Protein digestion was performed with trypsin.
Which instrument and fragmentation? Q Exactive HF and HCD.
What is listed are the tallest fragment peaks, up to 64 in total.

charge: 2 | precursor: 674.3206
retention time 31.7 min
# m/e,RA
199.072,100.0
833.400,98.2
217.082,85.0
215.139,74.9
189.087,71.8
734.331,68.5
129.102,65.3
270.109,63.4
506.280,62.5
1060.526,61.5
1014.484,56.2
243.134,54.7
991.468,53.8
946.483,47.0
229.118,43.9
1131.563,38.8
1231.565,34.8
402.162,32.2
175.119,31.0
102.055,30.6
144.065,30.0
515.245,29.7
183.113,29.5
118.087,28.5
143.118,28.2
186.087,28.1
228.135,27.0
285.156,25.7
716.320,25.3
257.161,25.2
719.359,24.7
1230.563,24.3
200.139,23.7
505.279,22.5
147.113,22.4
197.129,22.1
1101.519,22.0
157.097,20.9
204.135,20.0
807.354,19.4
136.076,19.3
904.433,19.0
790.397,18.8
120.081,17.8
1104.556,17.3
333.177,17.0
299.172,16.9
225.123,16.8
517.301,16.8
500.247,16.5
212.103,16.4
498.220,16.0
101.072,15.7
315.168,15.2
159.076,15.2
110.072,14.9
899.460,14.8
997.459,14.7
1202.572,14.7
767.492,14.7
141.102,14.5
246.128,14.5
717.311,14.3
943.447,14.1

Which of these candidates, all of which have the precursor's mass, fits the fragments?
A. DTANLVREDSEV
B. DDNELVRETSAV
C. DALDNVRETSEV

Chosen: A (DTANLVREDSEV). b and y ion matches: 13 for A, 2 for B and 4 for C.

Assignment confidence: 99%
Fragment ions:
* 199.07 = b2-H2O+
* 833.40 = y7+
* 217.08 = b2+
* 189.09 = a2+
* 734.33 = y6+
* 270.11 = b3-H2O+
* 1060.53 = y9+
* 1014.48 = b9+
* 946.48 = y8+
* 229.12 = y2-H2O+
* 1131.56 = y10+
* 1231.57 = b11+ 13C
* 402.16 = b4+
* 102.06 = immonium E
* 515.25 = b5+
* 118.09 = y1+
* 186.09 = int. AN
* 228.14 = int. NL
* 716.32 = y6-H2O+
* 1230.56 = b11+
* 200.14 = int. NL-CO
* 1101.52 = b10+
* 299.17 = int. ANL
* 500.25 = int. VRED
* 498.22 = b5-NH3+
* 899.46 = b8+
* 997.46 = b9-NH3+
* 1202.57 = a11+
* 717.31 = y6-NH3+